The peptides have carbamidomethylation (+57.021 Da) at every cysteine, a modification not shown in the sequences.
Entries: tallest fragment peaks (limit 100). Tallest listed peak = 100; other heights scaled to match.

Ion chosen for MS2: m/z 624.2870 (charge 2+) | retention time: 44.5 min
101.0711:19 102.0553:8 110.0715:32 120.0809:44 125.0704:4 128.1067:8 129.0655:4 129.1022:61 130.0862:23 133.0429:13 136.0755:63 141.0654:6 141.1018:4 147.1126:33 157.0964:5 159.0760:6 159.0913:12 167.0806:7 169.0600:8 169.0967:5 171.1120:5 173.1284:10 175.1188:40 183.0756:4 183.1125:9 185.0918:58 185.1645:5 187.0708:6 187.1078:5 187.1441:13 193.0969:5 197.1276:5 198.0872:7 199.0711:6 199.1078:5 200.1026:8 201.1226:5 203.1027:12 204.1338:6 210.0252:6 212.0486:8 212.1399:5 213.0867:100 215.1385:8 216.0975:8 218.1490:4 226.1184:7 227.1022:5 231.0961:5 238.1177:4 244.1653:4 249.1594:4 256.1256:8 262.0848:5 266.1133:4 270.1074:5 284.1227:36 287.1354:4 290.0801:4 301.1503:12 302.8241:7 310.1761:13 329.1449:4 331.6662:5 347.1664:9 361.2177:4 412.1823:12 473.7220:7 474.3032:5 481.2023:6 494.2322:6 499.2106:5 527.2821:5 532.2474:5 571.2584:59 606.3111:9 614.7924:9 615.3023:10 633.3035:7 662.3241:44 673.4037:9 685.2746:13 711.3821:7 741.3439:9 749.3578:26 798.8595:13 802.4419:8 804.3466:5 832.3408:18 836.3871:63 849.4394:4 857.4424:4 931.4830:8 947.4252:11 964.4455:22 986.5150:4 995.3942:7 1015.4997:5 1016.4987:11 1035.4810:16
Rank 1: (+26)-DAAQSSPAFGDR
Conf.: fair, 80%
Alternative assignments: none
Neutral mass: 1246.559 Da
Peaks accounted for: Imm-Q at 101.0711; Imm-F at 120.0809; y1 at 175.1188; a2 at 185.0918; b2 at 213.0867; a3 at 256.1256; b3-H2O at 266.1133; b3 at 284.1227; AQS internal at 287.1354; y6 2+ at 331.6662; y3 at 347.1664; b4 at 412.1823; y9-H2O 2+ at 473.7220; b5-H2O at 481.2023; y4 at 494.2322; b5 at 499.2106; y6 at 662.3241; y7 at 749.3578; y8 at 836.3871; y9-NH3 at 947.4252; y9 at 964.4455; y10 at 1035.4810

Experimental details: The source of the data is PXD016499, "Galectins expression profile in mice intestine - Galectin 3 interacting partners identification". Species sampled: Mus musculus. Sample conditions: strain: C57BL/6; material: jejunum enterocytes. Digestion of the proteins employed trypsin. Peptide fragmentation: HCD.